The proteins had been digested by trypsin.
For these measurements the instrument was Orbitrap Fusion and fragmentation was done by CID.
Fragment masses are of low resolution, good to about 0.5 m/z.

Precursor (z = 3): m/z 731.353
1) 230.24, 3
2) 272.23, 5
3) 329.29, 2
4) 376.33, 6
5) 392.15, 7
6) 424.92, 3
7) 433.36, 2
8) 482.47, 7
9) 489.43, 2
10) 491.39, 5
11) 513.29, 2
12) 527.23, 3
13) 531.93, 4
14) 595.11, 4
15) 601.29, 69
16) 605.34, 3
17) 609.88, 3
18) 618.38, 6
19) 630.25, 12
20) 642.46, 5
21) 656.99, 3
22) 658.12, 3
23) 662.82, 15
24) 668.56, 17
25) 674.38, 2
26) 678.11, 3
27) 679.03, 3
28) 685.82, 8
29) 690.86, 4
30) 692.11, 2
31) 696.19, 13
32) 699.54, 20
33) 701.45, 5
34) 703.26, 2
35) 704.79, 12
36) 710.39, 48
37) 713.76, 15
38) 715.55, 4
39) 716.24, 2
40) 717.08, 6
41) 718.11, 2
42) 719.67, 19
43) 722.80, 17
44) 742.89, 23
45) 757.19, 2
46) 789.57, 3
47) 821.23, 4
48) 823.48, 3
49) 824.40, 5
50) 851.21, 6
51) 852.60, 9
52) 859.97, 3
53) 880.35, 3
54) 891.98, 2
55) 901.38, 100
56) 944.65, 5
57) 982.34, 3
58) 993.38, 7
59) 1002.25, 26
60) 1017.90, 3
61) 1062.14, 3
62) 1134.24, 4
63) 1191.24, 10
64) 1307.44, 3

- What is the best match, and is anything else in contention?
  (ac)-M(ox)DSPGYNC(cam)FVDK(tmt)DK(tmt) - 99%

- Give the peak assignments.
  m/z 376.33: y1
m/z 392.15: b3
m/z 491.39: y2
m/z 601.29: y11^3
m/z 630.25: y12^3
m/z 662.82: y13-18^3 or y13-17^3
m/z 668.56: y13^3
m/z 685.82: y7^2
m/z 742.89: y8^2
m/z 823.48: b7
m/z 852.60: y10^2
m/z 901.38: y11^2
m/z 944.65: y12^2
m/z 1002.25: y13^2

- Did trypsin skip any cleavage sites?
  Missed after K12; count 1.